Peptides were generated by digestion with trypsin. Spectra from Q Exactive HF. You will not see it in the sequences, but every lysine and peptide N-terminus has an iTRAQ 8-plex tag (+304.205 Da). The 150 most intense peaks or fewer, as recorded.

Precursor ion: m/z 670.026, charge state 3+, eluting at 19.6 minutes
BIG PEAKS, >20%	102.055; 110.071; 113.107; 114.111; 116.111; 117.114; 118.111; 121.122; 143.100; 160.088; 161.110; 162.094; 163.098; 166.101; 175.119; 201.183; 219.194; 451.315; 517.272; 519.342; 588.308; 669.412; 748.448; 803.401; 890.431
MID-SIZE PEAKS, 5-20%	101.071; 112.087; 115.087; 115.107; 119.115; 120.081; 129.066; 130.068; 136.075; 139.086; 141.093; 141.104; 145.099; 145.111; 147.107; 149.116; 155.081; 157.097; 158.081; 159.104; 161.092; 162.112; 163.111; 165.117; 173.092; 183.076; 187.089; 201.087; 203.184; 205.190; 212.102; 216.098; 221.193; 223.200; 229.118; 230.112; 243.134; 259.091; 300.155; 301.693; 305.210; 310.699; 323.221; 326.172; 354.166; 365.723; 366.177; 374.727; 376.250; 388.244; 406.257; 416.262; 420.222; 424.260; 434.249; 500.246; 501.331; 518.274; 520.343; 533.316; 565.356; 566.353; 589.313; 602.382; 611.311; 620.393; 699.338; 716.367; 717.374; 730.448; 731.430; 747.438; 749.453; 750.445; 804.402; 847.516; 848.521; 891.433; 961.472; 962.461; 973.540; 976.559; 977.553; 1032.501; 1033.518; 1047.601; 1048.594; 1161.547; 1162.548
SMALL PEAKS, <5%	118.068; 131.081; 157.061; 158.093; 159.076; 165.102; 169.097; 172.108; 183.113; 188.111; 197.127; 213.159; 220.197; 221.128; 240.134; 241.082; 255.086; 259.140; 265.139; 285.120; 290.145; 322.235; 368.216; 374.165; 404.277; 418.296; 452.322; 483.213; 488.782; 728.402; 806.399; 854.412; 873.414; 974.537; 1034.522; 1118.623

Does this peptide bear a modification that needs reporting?
The answer is no.

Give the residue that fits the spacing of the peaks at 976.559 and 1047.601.
Gap of 71.042 observed, consistent with residue mass 71.037 for alanine (A).

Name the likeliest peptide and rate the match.
TITQVEAASSQAPGSTR, 99%

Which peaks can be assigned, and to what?
101.071 is imm. Q | 102.055 is imm. E | 112.087 is imm. R-NH3 | 113.107 is tag reporter | 114.111 is tag reporter | 115.107 is tag reporter | 116.111 is tag reporter | 117.114 is tag reporter | 118.111 is tag reporter | 119.115 is tag reporter | 121.122 is tag reporter | 158.093 is y_1-NH3 | 175.119 is y_1 | 212.102 is int(AAS-H2O) | 230.112 is int(AAS) | 259.140 is y_5++ | 300.155 is int(VEA) | 305.210 is cleaved tag | 374.165 is int(ASSQ) | 406.257 is b_1 | 420.222 is y_4 | 500.246 is y_5-NH3 | 501.331 is b_2-H2O | 517.272 is y_5 | 518.274 is y_5 13C | 519.342 is b_2 | 520.343 is b_2 13C | 588.308 is y_6 | 589.313 is y_6 13C | 602.382 is b_3-H2O | 620.393 is b_3 | 699.338 is y_7-NH3 | 716.367 is y_7 | 717.374 is y_7 13C | 748.448 is b_4 | 749.453 is b_4 13C | 803.401 is y_8 | 804.402 is y_8 13C | 847.516 is b_5 | 848.521 is b_5 13C | 890.431 is y_9 | 891.433 is y_9 13C | 961.472 is y_10 | 976.559 is b_6 | 1032.501 is y_11 | 1047.601 is b_7 | 1161.547 is y_12 | 1162.548 is y_12 13C